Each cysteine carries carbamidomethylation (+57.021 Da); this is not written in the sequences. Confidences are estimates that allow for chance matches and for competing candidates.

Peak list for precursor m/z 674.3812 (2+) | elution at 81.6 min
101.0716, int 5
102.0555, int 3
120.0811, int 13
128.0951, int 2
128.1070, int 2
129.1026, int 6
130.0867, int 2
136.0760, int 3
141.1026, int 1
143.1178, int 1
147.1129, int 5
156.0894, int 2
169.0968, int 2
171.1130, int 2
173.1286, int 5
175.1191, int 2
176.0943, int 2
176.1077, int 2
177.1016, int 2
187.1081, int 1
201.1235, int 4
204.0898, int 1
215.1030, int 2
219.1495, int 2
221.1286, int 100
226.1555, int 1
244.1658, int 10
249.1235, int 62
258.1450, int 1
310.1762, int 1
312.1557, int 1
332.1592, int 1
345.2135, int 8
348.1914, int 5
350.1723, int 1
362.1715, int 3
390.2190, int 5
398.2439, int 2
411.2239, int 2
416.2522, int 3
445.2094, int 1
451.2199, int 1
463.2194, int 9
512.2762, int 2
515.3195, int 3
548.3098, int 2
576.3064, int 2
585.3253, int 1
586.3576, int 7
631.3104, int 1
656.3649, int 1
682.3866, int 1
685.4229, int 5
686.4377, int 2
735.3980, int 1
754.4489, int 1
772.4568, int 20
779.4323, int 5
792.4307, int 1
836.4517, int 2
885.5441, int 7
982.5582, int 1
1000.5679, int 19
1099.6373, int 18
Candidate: TFVDISVAVATPK
P(correct): 99%
Modified residues: none; Formula: C62H102N14O19; Share of listed intensity explained: 85%; Bond coverage: 11 of 12; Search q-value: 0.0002; Protein: Dihydrolipoyllysine-residue succinyltransferase component of 2-oxoglutarate dehydrogenase complex, mitochondrial (WBGene00272236, A0A2A6CR20); Protein positions: 330-342; Measured neutral mass: 1346.748 Da; Order not fixed by the main ion series: T1-F2
Marked peaks:
120.0811,imm. F
129.1026,y1-H2O
130.0867,y1-NH3
143.1178,VA-CO internal
147.1129,y1
169.0968,SV-H2O internal
171.1130,VA internal
173.1286,IS-CO internal
187.1081,SV internal
201.1235,IS internal
215.1030,VD internal
221.1286,a2
226.1555,y2-H2O
244.1658,y2
249.1235,b2
258.1450,SVA internal
345.2135,y3
348.1914,b3
362.1715,FVD internal
398.2439,y4-H2O
416.2522,y4
445.2094,b4-H2O
463.2194,b4
515.3195,y5
548.3098,a5
576.3064,b5
586.3576,y6
685.4229,y7
754.4489,y8-H2O
772.4568,y8
885.5441,y9
982.5582,y10-H2O
1000.5679,y10
1099.6373,y11

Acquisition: Organisms in this study: Caenorhabditis briggsae and Pristionchus pacificus. The sample: material: whole animals (gravid adults); genotype: wild type; treatment: IgG control (rabbit IgG); time: adult; extract: immunoprecipitation. Protease for the digest: trypsin. Instrument = Q Exactive Plus; fragmentation = HCD.